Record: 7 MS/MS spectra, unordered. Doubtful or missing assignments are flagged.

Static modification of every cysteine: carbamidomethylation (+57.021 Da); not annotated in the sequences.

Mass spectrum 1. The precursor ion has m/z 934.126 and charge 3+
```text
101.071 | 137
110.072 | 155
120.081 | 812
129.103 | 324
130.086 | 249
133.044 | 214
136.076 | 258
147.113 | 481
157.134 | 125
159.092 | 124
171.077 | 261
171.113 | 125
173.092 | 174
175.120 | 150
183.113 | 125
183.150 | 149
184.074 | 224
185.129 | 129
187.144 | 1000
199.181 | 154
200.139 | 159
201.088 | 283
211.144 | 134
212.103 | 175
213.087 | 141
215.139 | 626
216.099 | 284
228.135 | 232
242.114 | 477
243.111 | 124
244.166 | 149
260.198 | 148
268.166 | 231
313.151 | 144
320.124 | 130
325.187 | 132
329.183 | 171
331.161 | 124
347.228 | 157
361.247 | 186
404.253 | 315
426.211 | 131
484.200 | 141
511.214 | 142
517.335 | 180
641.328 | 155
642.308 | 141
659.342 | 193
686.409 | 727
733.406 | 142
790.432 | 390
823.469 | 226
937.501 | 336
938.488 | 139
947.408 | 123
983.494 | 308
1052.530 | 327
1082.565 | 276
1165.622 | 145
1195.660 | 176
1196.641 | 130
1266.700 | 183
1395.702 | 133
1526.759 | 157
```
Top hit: TSAATNLIAGGGAGMMEALVCHPLDTIK isolated at M+1
P(correct): 0.85
Close rivals: nothing close
PTMs: only the fixed ones
Formula: C118H199N33O39S3
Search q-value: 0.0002
Organism: Neurospora crassa
Precursor neutral mass: 2799.356 Da (M+1 peak)
Ion assignments:
147.113  y(1)
260.198  y(2)
361.247  y(3)
686.409  y(6)
823.469  y(7)
983.494  y(8)
1082.565  y(9)
1195.660  y(10)
1266.700  y(11)
1526.759  y(13)
331.161  b(4)
659.342  b(7)
129.103  y(1)-H2O
130.086  y(1)-NH3
171.077  b(2)-H2O
242.114  b(3)-H2O
313.151  b(4)-H2O
641.328  b(7)-H2O
642.308  b(7)-NH3
243.111  internal AGGG
329.183  internal TNL
110.072  imm H
133.044  imm C(cam)

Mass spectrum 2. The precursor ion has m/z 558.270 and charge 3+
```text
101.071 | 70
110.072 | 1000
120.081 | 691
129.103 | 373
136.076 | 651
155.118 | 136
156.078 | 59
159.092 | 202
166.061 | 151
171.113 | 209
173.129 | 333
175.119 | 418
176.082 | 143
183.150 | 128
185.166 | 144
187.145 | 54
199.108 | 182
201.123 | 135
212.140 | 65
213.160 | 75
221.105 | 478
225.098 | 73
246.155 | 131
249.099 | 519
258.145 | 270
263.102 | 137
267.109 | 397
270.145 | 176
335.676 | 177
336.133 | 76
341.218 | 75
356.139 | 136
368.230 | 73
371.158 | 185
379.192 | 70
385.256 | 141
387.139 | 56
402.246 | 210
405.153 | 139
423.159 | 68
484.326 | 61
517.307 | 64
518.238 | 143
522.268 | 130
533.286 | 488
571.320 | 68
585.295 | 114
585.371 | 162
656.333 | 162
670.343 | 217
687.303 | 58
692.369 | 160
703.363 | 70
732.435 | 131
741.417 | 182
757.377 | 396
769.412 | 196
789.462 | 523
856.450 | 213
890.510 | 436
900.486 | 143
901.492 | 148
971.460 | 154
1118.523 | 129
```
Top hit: EHSSIFDVSHMVQR isolated at M+1
P(correct): 0.99
Close rivals: nothing close
PTMs: none
Formula: C71H110N22O23S
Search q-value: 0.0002
Organism: Neurospora crassa
Precursor neutral mass: 1671.788 Da (M+1 peak)
Ion assignments:
175.119  y(1)
402.246  y(3)
533.286  y(4)
670.343  y(5)
335.676  y(5) 2+
757.377  y(6)
379.192  y(6) 2+
856.450  y(7)
267.109  b(2)
249.099  b(2)-H2O
336.133  b(3)-H2O
423.159  b(4)-H2O
356.139  internal SHM
101.071  imm Q
110.072  imm H
120.081  imm F

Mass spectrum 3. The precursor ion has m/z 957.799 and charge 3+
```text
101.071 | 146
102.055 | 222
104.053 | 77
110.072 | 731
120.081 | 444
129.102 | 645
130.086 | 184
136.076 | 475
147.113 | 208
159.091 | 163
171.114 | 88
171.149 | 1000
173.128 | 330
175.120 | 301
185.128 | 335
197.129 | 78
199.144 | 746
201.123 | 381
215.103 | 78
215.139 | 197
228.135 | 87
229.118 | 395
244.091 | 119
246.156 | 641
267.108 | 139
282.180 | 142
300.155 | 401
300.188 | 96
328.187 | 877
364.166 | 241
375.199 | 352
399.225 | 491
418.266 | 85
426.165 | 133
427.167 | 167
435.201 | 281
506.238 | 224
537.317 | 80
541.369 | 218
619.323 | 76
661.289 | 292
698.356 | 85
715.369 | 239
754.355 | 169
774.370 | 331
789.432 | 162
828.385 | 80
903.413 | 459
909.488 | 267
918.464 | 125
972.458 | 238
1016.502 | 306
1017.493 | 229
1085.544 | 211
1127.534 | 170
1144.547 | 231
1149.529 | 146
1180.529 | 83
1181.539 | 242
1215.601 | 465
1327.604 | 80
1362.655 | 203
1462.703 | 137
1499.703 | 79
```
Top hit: VVELDQNKWEEHFAQLEINGDEAR isolated at M+2
P(correct): 0.95
Close rivals: nothing close
PTMs: none
Formula: C125H189N35O43
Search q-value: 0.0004
Organism: Neurospora crassa
Precursor neutral mass: 2870.375 Da (M+2 peak)
Ion assignments:
175.120  y(1)
246.156  y(2)
375.199  y(3)
661.289  y(6)
774.370  y(7)
903.413  y(8)
1016.502  y(9)
1144.547  y(10)
1215.601  y(11)
1362.655  y(12)
1499.703  y(13)
972.458  y(16) 2+
199.144  b(2)
328.187  b(3)
754.355  b(12) 2+
1127.534  y(10)-NH3
1327.604  y(22)-NH3 2+
171.149  a(2)
300.188  a(3)
201.123  internal VE-CO
228.135  internal IN
229.118  internal VE
244.091  internal DQ
267.108  internal EH
101.071  imm Q
102.055  imm E
110.072  imm H
120.081  imm F
159.091  imm W

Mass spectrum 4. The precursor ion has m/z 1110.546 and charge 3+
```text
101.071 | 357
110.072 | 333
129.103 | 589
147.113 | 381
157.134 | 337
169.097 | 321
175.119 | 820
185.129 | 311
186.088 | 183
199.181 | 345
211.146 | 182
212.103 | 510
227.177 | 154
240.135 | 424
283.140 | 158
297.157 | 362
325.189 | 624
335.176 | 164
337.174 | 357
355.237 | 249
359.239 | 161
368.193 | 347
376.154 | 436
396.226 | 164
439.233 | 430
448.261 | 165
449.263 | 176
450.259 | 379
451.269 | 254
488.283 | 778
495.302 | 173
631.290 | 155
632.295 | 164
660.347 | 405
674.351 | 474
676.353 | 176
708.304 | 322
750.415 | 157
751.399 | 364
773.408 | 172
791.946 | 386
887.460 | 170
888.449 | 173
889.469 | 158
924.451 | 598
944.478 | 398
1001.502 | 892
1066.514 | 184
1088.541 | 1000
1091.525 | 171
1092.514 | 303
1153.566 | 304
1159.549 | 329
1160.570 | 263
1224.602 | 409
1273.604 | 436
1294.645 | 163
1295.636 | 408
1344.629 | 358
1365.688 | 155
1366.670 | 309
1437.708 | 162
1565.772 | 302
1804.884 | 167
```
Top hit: LLQFNQHANTLGDCLTSAANASGGGGVADELAR isolated at M+1
P(correct): 0.75
Close rivals: LLQFNQHAN(deam)TLGDCLTSAANASGGGGVADELAR 0.05; LLQFN(deam)QHANTLGDCLTSAANASGGGGVADELAR 0.05
Organism: Neurospora crassa
Precursor neutral mass: 3328.616 Da (M+1 peak)
Ion assignments, taking the likeliest candidate:
175.119  y(1)
359.239  y(3)
488.283  y(4)
674.351  y(6)
773.408  y(7)
887.460  y(9)
944.478  y(10)
1001.502  y(11)
1088.541  y(12)
1159.549  y(13)
1273.604  y(14)
1344.629  y(15)
227.177  b(2)
355.237  b(3)
660.347  b(12)-H2O 2+
199.181  a(2)
101.071  imm Q
110.072  imm H

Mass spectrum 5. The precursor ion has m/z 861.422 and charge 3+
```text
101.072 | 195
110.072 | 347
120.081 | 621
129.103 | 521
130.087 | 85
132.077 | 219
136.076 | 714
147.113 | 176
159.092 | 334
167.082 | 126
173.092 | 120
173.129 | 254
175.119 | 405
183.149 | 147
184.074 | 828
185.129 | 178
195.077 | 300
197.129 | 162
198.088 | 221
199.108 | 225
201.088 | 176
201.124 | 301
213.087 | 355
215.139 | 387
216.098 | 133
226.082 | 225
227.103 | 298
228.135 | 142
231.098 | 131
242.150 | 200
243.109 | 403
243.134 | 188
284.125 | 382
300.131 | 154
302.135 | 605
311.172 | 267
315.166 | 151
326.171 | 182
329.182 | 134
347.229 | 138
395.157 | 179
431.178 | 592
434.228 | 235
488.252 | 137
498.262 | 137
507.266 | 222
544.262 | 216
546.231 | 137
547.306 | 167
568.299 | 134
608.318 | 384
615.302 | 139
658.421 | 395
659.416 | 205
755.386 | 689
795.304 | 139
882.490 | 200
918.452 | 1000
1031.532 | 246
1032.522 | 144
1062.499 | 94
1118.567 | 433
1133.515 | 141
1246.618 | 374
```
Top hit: NQGATCYLNSLLQSLYFTNAFR isolated at M+1
P(correct): 0.90
Close rivals: NQGATCYLN(deam)SLLQSLYFTNAFR 0.05
PTMs: only the fixed ones
Formula: C115H173N31O35S
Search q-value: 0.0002
Organism: Neurospora crassa
Precursor neutral mass: 2581.244 Da (M+1 peak)
Ion assignments, taking the likeliest candidate:
175.119  y(1)
507.266  y(4)
608.318  y(5)
755.386  y(6)
918.452  y(7)
1031.532  y(8)
1118.567  y(9)
1246.618  y(10)
243.109  b(2)
300.131  b(3)
795.304  b(7)
615.302  y(10)-NH3 2+
226.082  b(2)-NH3
311.172  internal LQS-H2O
315.166  internal LNS
329.182  internal LQS
101.072  imm Q
120.081  imm F
136.076  imm Y

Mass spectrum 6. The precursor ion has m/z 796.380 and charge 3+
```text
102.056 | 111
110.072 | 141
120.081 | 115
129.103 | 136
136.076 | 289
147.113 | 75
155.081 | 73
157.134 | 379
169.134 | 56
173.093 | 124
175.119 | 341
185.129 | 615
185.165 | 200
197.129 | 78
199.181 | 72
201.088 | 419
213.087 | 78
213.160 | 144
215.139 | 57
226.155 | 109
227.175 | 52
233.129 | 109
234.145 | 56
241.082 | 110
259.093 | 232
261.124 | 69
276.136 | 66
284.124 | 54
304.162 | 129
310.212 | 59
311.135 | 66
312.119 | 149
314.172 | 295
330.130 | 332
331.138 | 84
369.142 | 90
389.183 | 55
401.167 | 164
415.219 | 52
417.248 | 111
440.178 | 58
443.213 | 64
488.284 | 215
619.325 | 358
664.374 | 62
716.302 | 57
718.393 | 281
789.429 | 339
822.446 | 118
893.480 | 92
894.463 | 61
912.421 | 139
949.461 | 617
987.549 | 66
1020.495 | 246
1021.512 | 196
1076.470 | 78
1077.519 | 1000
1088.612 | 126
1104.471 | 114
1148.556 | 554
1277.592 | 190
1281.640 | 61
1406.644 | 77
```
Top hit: NRVESSMNGEPYQASAFAASLR isolated at M+2
P(correct): 0.55
Close rivals: nothing close
Precursor neutral mass: 2386.118 Da (M+2 peak)
Ion assignments:
175.119  y(1)
664.374  y(6)
822.446  y(8)
893.480  y(9)
1281.640  y(12)
1104.471  b(10)
718.393  y(7)-NH3
1076.470  a(10)
102.056  imm E
120.081  imm F
136.076  imm Y

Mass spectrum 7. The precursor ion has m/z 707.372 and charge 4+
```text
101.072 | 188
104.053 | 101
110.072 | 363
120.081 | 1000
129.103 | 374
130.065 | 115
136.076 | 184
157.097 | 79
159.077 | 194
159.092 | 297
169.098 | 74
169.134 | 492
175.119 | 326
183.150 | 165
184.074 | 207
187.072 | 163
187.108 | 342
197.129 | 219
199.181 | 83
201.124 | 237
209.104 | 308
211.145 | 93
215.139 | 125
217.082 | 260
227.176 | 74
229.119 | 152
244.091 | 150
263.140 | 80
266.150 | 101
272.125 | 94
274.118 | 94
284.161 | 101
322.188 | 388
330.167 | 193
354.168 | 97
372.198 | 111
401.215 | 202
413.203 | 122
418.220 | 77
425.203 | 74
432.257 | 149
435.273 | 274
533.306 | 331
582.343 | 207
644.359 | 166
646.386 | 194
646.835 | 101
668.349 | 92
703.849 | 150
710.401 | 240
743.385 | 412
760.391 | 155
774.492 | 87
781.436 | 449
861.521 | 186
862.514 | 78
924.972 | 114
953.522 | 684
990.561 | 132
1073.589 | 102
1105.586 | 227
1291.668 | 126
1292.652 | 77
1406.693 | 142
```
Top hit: AHILFQAPVSEILDWDESKITGVTR isolated at M+1
P(correct): 0.99
Close rivals: nothing close
PTMs: none
Formula: C128H201N33O39
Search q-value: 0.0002
Organism: Neurospora crassa
Precursor neutral mass: 2825.459 Da (M+1 peak)
Ion assignments:
175.119  y(1)
432.257  y(4)
533.306  y(5)
646.386  y(6)
774.492  y(7)
861.521  y(8)
990.561  y(9)
1105.586  y(10)
1291.668  y(11)
1406.693  y(12)
703.849  y(12) 2+
760.391  y(13) 2+
924.972  y(16) 2+
209.104  b(2)
322.188  b(3)
435.273  b(4)
582.343  b(5)
710.401  b(6)
781.436  b(7)
129.103  internal GV-CO
157.097  internal GV
159.077  internal TG
169.098  internal AP
169.134  internal PV-CO
187.108  internal VS
197.129  internal PV
199.181  internal IL-CO
201.124  internal VT
215.139  internal IT
217.082  internal SE
227.176  internal IL
229.119  internal LD
266.150  internal PVS-H2O
284.161  internal PVS
330.167  internal SEI
413.203  internal PVSE
101.072  imm Q
110.072  imm H
120.081  imm F
159.092  imm W

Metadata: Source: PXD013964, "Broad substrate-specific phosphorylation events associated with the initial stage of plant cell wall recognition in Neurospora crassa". The specimen is from Neurospora crassa. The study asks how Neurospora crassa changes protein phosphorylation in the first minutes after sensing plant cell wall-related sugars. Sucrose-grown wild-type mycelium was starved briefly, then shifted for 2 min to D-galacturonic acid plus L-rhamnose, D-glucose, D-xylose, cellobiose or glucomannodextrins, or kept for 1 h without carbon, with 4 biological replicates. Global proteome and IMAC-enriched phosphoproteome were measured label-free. Experimental condition: strain: FGSC 2489; genotype: wild type; medium: Vogel's salts, pre-grown on 2% sucrose; treatment: D-galacturonic acid + L-rhamnose; dose: 1 mM each; time: 2 minute. Proteins were digested with trypsin. The instrument used was Q Exactive.